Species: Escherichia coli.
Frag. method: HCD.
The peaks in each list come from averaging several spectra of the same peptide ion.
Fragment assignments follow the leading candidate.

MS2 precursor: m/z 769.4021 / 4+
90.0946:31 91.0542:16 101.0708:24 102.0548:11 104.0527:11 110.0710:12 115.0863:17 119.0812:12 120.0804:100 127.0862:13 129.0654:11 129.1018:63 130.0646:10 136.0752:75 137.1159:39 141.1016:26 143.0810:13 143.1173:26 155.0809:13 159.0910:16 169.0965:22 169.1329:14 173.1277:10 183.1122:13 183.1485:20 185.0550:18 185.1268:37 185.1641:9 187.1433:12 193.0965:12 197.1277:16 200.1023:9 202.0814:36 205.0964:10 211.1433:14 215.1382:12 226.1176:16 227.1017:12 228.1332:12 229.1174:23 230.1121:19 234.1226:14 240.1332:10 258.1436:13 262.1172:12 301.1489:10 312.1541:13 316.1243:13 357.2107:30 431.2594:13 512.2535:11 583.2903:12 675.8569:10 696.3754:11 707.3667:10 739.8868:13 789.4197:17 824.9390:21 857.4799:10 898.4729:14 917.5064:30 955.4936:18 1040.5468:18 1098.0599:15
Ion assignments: imm(Q) at 101.0708 | imm(E) at 102.0548 | imm(M) at 104.0527 | imm(F) at 120.0804 | y1-18 at 129.1018 | imm(W) at 159.0910 | b2 at 229.1174 | y2-17 at 258.1436 | TQA internal at 301.1489 | b3-18 at 312.1541 | y3-17 at 357.2107 | y4 at 431.2594 | b5-17 at 512.2535 | y6 at 707.3667 | y15-17(2+) at 857.4799 | y8 at 917.5064
Call: DLTQAWAVAM[+15.9949]ALGVEDK[+43.0058]VTVPLFEGVQK
Match probability: 50%
Not ruled out: DLTQAW[+15.9949]AVAMALGVEDK[+43.0058]VTVPLFEGVQK (prob. 10%)
Same sequence; the site is what is uncertain.